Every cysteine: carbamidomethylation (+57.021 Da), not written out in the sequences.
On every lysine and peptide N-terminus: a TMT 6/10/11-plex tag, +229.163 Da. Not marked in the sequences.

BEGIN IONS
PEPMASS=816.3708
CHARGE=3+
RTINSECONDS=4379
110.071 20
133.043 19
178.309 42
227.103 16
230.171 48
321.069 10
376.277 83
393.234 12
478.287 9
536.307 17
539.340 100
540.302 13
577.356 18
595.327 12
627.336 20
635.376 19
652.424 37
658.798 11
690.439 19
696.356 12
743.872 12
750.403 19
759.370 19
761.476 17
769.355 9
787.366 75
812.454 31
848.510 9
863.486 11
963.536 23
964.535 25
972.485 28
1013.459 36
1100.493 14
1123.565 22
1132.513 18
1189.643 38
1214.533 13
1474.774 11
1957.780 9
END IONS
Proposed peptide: YFSCPESNTCCCLYK 99%
Modified residues: only the fixed ones
Calculated monoisotopic mass: 2446.0831 Da
Precursor mass error: +3.0 ppm
Matched intensity: 62%
Annotated peaks: Imm-C(cam) 133.043, int. PE 227.103, tag ion 230.171, int. CC 321.069, y(1) 376.277, b(1) 393.234, y(2) 539.340, b(2) 540.302, b(3) 627.336, y(3) 652.424, a(4) 759.370, b(4)-H2O 769.355, b(4) 787.366, y(4) 812.454, y(5) 972.485, b(6) 1013.459, b(7) 1100.493, y(6) 1132.513, b(8) 1214.533

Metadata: Organism: Arabidopsis thaliana. The sample: strain: Col-4; material: seedlings; genotype: wild type; medium: half-strength Murashige and Skoog, 1% sucrose, agar; fraction: 5. The sample was digested using trypsin. Fragmentation was carried out by HCD, with Orbitrap Fusion Lumos as the instrument.